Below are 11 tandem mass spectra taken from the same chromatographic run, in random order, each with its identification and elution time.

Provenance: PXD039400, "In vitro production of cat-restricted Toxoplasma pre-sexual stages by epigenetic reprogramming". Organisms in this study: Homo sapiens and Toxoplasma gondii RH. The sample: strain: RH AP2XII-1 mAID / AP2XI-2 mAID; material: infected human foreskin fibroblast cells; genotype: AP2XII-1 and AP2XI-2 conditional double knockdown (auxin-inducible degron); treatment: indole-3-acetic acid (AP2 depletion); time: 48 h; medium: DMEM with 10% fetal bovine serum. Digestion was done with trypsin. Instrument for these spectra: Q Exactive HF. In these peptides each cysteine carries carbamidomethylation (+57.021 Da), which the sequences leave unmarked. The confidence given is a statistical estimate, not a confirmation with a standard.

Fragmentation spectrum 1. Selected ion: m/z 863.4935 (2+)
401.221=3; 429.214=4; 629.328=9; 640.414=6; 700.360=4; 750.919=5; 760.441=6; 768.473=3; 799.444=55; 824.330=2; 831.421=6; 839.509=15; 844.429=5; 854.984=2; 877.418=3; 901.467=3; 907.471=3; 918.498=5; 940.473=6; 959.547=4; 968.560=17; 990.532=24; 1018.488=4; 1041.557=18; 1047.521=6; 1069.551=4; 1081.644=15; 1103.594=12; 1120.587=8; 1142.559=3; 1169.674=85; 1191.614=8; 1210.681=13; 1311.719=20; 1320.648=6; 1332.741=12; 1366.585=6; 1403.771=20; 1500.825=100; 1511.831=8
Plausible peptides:
* TLSLTELEAQGVVLPR | 0.99
Peak assignments:
401.221=3 unknown; 429.214=4 unknown; 629.328=9 unknown; 640.414=6 y6; 700.360=4 unknown; 750.919=5 unknown; 760.441=6 unknown; 768.473=3 y7; 799.444=55 unknown; 824.330=2 unknown; 831.421=6 unknown; 839.509=15 y8; 844.429=5 unknown; 854.984=2 p-NH3²⁺; 877.418=3 unknown; 901.467=3 unknown; 907.471=3 unknown; 918.498=5 unknown; 940.473=6 unknown; 959.547=4 unknown; 968.560=17 y9; 990.532=24 unknown; 1018.488=4 unknown; 1041.557=18 unknown; 1047.521=6 unknown; 1069.551=4 b10-NH3; 1081.644=15 y10; 1103.594=12 unknown; 1120.587=8 unknown; 1142.559=3 unknown; 1169.674=85 unknown; 1191.614=8 unknown; 1210.681=13 y11; 1311.719=20 y12; 1320.648=6 unknown; 1332.741=12 unknown; 1366.585=6 unknown; 1403.771=20 unknown; 1500.825=100 unknown; 1511.831=8 y14
RT (min): 206.2

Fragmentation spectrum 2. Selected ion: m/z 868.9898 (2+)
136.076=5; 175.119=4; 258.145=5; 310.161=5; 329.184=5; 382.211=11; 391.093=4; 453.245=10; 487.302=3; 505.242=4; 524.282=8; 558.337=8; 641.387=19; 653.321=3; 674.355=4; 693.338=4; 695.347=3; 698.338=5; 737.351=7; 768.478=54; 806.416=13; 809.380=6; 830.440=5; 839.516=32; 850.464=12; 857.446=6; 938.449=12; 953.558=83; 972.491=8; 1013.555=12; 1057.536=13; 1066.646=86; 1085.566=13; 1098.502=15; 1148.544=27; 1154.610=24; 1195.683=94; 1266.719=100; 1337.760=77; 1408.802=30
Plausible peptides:
* SVAAAAAELNAPLAAAVAR | 0.99
Peak assignments:
136.076=5 unknown; 175.119=4 y1; 258.145=5 b3; 310.161=5 unknown; 329.184=5 b4; 382.211=11 b5-H2O; 391.093=4 unknown; 453.245=10 b6-H2O; 487.302=3 y5; 505.242=4 unknown; 524.282=8 b7-H2O; 558.337=8 y6; 641.387=19 unknown; 653.321=3 b8-H2O; 674.355=4 unknown; 693.338=4 unknown; 695.347=3 unknown; 698.338=5 unknown; 737.351=7 unknown; 768.478=54 y8; 806.416=13 unknown; 809.380=6 unknown; 830.440=5 unknown; 839.516=32 y9; 850.464=12 unknown; 857.446=6 unknown; 938.449=12 unknown; 953.558=83 y10; 972.491=8 unknown; 1013.555=12 unknown; 1057.536=13 unknown; 1066.646=86 y11; 1085.566=13 unknown; 1098.502=15 unknown; 1148.544=27 unknown; 1154.610=24 unknown; 1195.683=94 y12; 1266.719=100 y13; 1337.760=77 y14; 1408.802=30 y15
RT (min): 165.5

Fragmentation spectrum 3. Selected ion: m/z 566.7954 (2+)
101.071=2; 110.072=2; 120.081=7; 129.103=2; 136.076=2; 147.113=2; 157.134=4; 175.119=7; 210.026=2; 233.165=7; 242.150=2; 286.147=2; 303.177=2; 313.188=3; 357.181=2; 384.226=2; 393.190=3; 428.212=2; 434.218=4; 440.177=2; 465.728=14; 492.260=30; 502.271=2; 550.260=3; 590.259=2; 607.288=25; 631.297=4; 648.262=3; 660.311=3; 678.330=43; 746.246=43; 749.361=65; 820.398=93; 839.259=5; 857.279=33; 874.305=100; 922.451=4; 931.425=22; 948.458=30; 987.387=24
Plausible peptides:
* ALQAAADVMSR | 0.99
Peak assignments:
101.071=2 Q immonium; 110.072=2 unknown; 120.081=7 unknown; 129.103=2 unknown; 136.076=2 unknown; 147.113=2 unknown; 157.134=4 a2; 175.119=7 y1; 210.026=2 unknown; 233.165=7 unknown; 242.150=2 int LQ; 286.147=2 unknown; 303.177=2 unknown; 313.188=3 b3; 357.181=2 unknown; 384.226=2 b4; 393.190=3 y3; 428.212=2 unknown; 434.218=4 unknown; 440.177=2 unknown; 465.728=14 y9-H2O²⁺; 492.260=30 y4; 502.271=2 unknown; 550.260=3 unknown; 590.259=2 y5-NH3; 607.288=25 y5; 631.297=4 unknown; 648.262=3 unknown; 660.311=3 y6-H2O; 678.330=43 y6; 746.246=43 unknown; 749.361=65 y7; 820.398=93 y8; 839.259=5 unknown; 857.279=33 unknown; 874.305=100 unknown; 922.451=4 unknown; 931.425=22 y9-NH3; 948.458=30 y9; 987.387=24 unknown
RT (min): 58.3

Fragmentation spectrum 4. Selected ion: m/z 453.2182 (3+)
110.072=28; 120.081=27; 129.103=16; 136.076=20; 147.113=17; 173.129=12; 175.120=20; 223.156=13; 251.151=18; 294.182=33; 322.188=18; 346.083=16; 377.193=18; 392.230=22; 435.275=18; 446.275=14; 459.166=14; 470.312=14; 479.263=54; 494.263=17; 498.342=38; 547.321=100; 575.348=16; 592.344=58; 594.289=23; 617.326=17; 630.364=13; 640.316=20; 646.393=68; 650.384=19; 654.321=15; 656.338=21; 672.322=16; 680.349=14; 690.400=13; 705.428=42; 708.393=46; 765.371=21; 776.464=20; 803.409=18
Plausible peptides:
* HLLDDM(ox)WHFK | 0.99
Peak assignments:
110.072=28 H immonium; 120.081=27 F immonium; 129.103=16 y1-H2O; 136.076=20 unknown; 147.113=17 y1; 173.129=12 unknown; 175.120=20 unknown; 223.156=13 a2; 251.151=18 b2; 294.182=33 y2; 322.188=18 unknown; 346.083=16 unknown; 377.193=18 unknown; 392.230=22 unknown; 435.275=18 unknown; 446.275=14 unknown; 459.166=14 unknown; 470.312=14 unknown; 479.263=54 b4; 494.263=17 unknown; 498.342=38 unknown; 547.321=100 unknown; 575.348=16 unknown; 592.344=58 unknown; 594.289=23 b5; 617.326=17 y4; 630.364=13 unknown; 640.316=20 unknown; 646.393=68 unknown; 650.384=19 unknown; 654.321=15 unknown; 656.338=21 unknown; 672.322=16 unknown; 680.349=14 unknown; 690.400=13 unknown; 705.428=42 unknown; 708.393=46 unknown; 765.371=21 unknown; 776.464=20 unknown; 803.409=18 unknown
RT (min): 92.7

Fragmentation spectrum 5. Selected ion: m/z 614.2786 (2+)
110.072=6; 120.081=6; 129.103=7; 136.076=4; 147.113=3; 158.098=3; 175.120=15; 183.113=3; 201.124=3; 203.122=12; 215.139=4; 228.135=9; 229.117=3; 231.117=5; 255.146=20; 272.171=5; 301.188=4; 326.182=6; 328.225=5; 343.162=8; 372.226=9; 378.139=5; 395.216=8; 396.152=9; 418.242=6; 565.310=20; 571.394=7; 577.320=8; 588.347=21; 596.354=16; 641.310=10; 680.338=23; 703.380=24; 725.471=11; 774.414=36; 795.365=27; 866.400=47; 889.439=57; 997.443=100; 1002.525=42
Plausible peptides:
* MVMADDLNYR | 0.99
Peak assignments:
110.072=6 unknown; 120.081=6 unknown; 129.103=7 unknown; 136.076=4 Y immonium; 147.113=3 unknown; 158.098=3 unknown; 175.120=15 y1; 183.113=3 unknown; 201.124=3 int DL-CO; 203.122=12 a2; 215.139=4 unknown; 228.135=9 int LN; 229.117=3 int DL; 231.117=5 b2; 255.146=20 unknown; 272.171=5 unknown; 301.188=4 unknown; 326.182=6 unknown; 328.225=5 unknown; 343.162=8 int DLN; 372.226=9 unknown; 378.139=5 unknown; 395.216=8 unknown; 396.152=9 unknown; 418.242=6 unknown; 565.310=20 y4; 571.394=7 unknown; 577.320=8 unknown; 588.347=21 unknown; 596.354=16 unknown; 641.310=10 unknown; 680.338=23 y5; 703.380=24 unknown; 725.471=11 unknown; 774.414=36 unknown; 795.365=27 y6; 866.400=47 y7; 889.439=57 unknown; 997.443=100 y8; 1002.525=42 unknown
RT (min): 72.3

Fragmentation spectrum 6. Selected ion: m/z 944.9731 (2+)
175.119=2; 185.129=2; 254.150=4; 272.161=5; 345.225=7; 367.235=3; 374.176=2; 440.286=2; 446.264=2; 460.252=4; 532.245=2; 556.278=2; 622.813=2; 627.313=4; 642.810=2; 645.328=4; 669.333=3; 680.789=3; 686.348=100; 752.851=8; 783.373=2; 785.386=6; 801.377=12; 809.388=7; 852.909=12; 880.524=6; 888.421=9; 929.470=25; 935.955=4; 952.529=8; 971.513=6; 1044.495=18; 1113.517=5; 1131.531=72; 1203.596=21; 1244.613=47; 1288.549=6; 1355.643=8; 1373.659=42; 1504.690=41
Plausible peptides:
* LASLMELSDKDPEDAVR | 0.99
Peak assignments:
175.119=2 y1; 185.129=2 b2; 254.150=4 b3-H2O; 272.161=5 b3; 345.225=7 y3; 367.235=3 b4-H2O; 374.176=2 int LME; 440.286=2 unknown; 446.264=2 unknown; 460.252=4 y4; 532.245=2 unknown; 556.278=2 unknown; 622.813=2 y11²⁺; 627.313=4 b6-H2O; 642.810=2 unknown; 645.328=4 b6; 669.333=3 unknown; 680.789=3 unknown; 686.348=100 y6; 752.851=8 y13²⁺; 783.373=2 unknown; 785.386=6 unknown; 801.377=12 y7; 809.388=7 y14²⁺; 852.909=12 y15²⁺; 880.524=6 unknown; 888.421=9 y16²⁺; 929.470=25 y8; 935.955=4 unknown; 952.529=8 unknown; 971.513=6 unknown; 1044.495=18 y9; 1113.517=5 y10-H2O; 1131.531=72 y10; 1203.596=21 b11; 1244.613=47 y11; 1288.549=6 unknown; 1355.643=8 y12-H2O; 1373.659=42 y12; 1504.690=41 y13
RT (min): 121.1

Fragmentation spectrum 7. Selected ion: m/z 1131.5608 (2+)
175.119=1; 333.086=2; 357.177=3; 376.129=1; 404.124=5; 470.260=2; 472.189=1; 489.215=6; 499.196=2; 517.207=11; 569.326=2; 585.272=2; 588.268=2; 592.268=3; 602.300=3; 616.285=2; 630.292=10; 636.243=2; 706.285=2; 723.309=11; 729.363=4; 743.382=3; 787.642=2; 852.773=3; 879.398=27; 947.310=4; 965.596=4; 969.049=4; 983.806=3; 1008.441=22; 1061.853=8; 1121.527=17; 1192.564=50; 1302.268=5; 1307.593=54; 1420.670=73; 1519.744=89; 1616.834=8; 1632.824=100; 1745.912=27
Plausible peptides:
* LCDGAIIVIDALEGVMSNTDR | 0.99
Peak assignments:
175.119=1 y1; 333.086=2 int CDG; 357.177=3 int DGAI; 376.129=1 unknown; 404.124=5 int CDGA; 470.260=2 unknown; 472.189=1 unknown; 489.215=6 a5; 499.196=2 b5-H2O; 517.207=11 b5; 569.326=2 unknown; 585.272=2 unknown; 588.268=2 y11-NH3²⁺; 592.268=3 y5; 602.300=3 a6; 616.285=2 unknown; 630.292=10 b6; 636.243=2 unknown; 706.285=2 y6-NH3; 723.309=11 y6; 729.363=4 unknown; 743.382=3 b7; 787.642=2 unknown; 852.773=3 unknown; 879.398=27 y8; 947.310=4 unknown; 965.596=4 unknown; 969.049=4 unknown; 983.806=3 unknown; 1008.441=22 y9; 1061.853=8 unknown; 1121.527=17 y10; 1192.564=50 y11; 1302.268=5 unknown; 1307.593=54 y12; 1420.670=73 y13; 1519.744=89 y14; 1616.834=8 unknown; 1632.824=100 y15; 1745.912=27 y16
RT (min): 379.7

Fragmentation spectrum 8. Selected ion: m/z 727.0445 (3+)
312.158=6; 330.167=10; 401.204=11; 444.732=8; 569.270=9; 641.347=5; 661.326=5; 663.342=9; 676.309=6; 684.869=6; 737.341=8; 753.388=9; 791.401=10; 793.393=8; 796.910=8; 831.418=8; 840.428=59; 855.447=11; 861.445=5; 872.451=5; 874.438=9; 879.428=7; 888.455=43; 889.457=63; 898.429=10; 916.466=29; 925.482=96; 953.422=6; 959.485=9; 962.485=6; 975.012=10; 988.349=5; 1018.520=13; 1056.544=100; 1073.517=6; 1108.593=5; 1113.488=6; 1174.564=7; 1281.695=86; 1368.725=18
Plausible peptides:
* (ac)-TSVAVSSHSPKPAPQSQSSVR | 0.99
Peak assignments:
312.158=6 b3-H2O; 330.167=10 b3; 401.204=11 b4; 444.732=8 y8²⁺; 569.270=9 unknown; 641.347=5 y12²⁺; 661.326=5 unknown; 663.342=9 y6; 676.309=6 unknown; 684.869=6 y13²⁺; 737.341=8 unknown; 753.388=9 y14²⁺; 791.401=10 y7; 793.393=8 b8-H2O; 796.910=8 y15²⁺; 831.418=8 y16-H2O²⁺; 840.428=59 y16²⁺; 855.447=11 unknown; 861.445=5 unknown; 872.451=5 unknown; 874.438=9 unknown; 879.428=7 unknown; 888.455=43 y8; 889.457=63 unknown; 898.429=10 b9; 916.466=29 y18-H2O²⁺; 925.482=96 y18²⁺; 953.422=6 unknown; 959.485=9 y9; 962.485=6 unknown; 975.012=10 y19²⁺; 988.349=5 unknown; 1018.520=13 y20²⁺; 1056.544=100 y10; 1073.517=6 unknown; 1108.593=5 unknown; 1113.488=6 unknown; 1174.564=7 unknown; 1281.695=86 y12; 1368.725=18 y13
RT (min): 48.5

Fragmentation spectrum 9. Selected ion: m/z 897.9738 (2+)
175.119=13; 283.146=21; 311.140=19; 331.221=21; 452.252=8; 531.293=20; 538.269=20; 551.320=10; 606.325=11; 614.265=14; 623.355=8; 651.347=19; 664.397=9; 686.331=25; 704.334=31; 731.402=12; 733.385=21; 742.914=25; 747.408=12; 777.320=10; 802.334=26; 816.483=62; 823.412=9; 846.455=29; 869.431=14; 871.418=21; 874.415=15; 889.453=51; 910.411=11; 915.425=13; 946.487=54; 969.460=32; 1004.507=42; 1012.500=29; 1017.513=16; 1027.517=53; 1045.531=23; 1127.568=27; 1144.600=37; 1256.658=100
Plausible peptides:
* YFLNLVLIDEEDRR | 0.99
Peak assignments:
175.119=13 y1; 283.146=21 a2; 311.140=19 b2; 331.221=21 y2; 452.252=8 unknown; 531.293=20 unknown; 538.269=20 b4; 551.320=10 unknown; 606.325=11 unknown; 614.265=14 unknown; 623.355=8 a5; 651.347=19 b5; 664.397=9 unknown; 686.331=25 y5-H2O; 704.334=31 y5; 731.402=12 unknown; 733.385=21 unknown; 742.914=25 y12²⁺; 747.408=12 unknown; 777.320=10 unknown; 802.334=26 y6-NH3; 816.483=62 unknown; 823.412=9 unknown; 846.455=29 unknown; 869.431=14 unknown; 871.418=21 unknown; 874.415=15 unknown; 889.453=51 unknown; 910.411=11 unknown; 915.425=13 y7-NH3; 946.487=54 unknown; 969.460=32 unknown; 1004.507=42 unknown; 1012.500=29 unknown; 1017.513=16 unknown; 1027.517=53 y8-H2O; 1045.531=23 y8; 1127.568=27 y9-NH3; 1144.600=37 y9; 1256.658=100 unknown
RT (min): 222.7

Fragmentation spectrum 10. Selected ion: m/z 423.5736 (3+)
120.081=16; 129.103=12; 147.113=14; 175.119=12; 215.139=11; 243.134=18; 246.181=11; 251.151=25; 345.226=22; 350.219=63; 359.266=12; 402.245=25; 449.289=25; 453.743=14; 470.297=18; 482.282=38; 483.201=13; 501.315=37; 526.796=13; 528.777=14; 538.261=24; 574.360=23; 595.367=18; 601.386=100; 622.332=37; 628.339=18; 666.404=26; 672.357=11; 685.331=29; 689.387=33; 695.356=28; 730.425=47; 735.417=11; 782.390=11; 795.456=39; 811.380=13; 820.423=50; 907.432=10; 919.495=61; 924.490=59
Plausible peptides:
* VLHVMDSQLVK | 0.99
Peak assignments:
120.081=16 unknown; 129.103=12 y1-H2O; 147.113=14 y1; 175.119=12 unknown; 215.139=11 unknown; 243.134=18 unknown; 246.181=11 y2; 251.151=25 unknown; 345.226=22 unknown; 350.219=63 b3; 359.266=12 y3; 402.245=25 unknown; 449.289=25 b4; 453.743=14 unknown; 470.297=18 y4-NH3; 482.282=38 unknown; 483.201=13 int HVMD; 501.315=37 unknown; 526.796=13 unknown; 528.777=14 y9²⁺; 538.261=24 unknown; 574.360=23 y5; 595.367=18 unknown; 601.386=100 unknown; 622.332=37 unknown; 628.339=18 unknown; 666.404=26 unknown; 672.357=11 y6-NH3; 685.331=29 unknown; 689.387=33 y6; 695.356=28 b6; 730.425=47 unknown; 735.417=11 unknown; 782.390=11 b7; 795.456=39 unknown; 811.380=13 unknown; 820.423=50 y7; 907.432=10 unknown; 919.495=61 y8; 924.490=59 unknown
RT (min): 70.9

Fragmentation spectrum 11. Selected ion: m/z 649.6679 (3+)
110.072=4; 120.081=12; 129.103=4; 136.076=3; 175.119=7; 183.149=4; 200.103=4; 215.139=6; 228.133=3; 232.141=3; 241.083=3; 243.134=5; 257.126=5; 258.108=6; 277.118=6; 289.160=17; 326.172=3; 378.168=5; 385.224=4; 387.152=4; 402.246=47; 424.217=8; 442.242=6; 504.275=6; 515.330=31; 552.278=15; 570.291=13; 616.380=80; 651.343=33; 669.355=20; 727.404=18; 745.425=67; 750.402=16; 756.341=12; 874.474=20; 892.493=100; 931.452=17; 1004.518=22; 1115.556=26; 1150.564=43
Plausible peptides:
* ELAQQVQEEFETLLGGR | 0.99
Peak assignments:
110.072=4 unknown; 120.081=12 F immonium; 129.103=4 unknown; 136.076=3 unknown; 175.119=7 y1; 183.149=4 unknown; 200.103=4 int AQ; 215.139=6 a2; 228.133=3 int QV; 232.141=3 y2; 241.083=3 unknown; 243.134=5 b2; 257.126=5 int QQ; 258.108=6 int QE; 277.118=6 int EF; 289.160=17 y3; 326.172=3 unknown; 378.168=5 int FET; 385.224=4 y4-NH3; 387.152=4 int QEE; 402.246=47 y4; 424.217=8 b4-H2O; 442.242=6 unknown; 504.275=6 unknown; 515.330=31 y5; 552.278=15 b5-H2O; 570.291=13 b5; 616.380=80 y6; 651.343=33 b6-H2O; 669.355=20 b6; 727.404=18 y7-H2O; 745.425=67 y7; 750.402=16 unknown; 756.341=12 unknown; 874.474=20 y8-H2O; 892.493=100 y8; 931.452=17 unknown; 1004.518=22 y9-NH3; 1115.556=26 unknown; 1150.564=43 y10
RT (min): 325.1